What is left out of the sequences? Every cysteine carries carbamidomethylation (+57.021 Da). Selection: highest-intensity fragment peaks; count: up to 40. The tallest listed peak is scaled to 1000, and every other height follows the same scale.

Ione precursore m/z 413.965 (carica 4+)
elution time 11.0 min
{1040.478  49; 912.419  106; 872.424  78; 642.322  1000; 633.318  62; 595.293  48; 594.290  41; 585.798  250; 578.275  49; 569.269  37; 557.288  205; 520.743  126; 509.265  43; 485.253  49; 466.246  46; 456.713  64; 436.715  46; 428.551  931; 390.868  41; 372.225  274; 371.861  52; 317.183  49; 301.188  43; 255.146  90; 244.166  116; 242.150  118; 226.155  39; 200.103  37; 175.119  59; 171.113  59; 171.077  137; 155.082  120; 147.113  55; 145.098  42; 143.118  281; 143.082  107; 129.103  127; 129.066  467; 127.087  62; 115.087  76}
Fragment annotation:
mz,ion
642.32,y13 2+
428.55,y13 3+
129.07,b2
143.12,GL-CO internal
372.23,y4
585.80,y12 2+
557.29,y11 2+
171.08,P[Oxidation]G internal
129.10,y1-H2O
155.08,GP internal
242.15,P[Oxidation]K internal
244.17,y2
143.08,AA internal
872.42,y9
115.09,AA-CO internal
633.32,y13-H2O 2+
127.09,GP-CO internal
171.11,GL internal
147.11,y1
371.86,y11 3+
485.25,y15 3+
436.72,y9 2+
466.25,y14 3+
301.19,y3
390.87,y12 3+
226.16,y2-H2O
200.10,b3
Candidate peptides: {"GAAGLP[Oxidation]GP[Oxidation]KGDRGDAGPK": 0.75}
Neutral mass: 1651.831 Da

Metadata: The origin of the sample is Homo sapiens. The peptides come from proteins digested with trypsin. Acquisition details: instrument Orbitrap Eclipse, fragmentation HCD.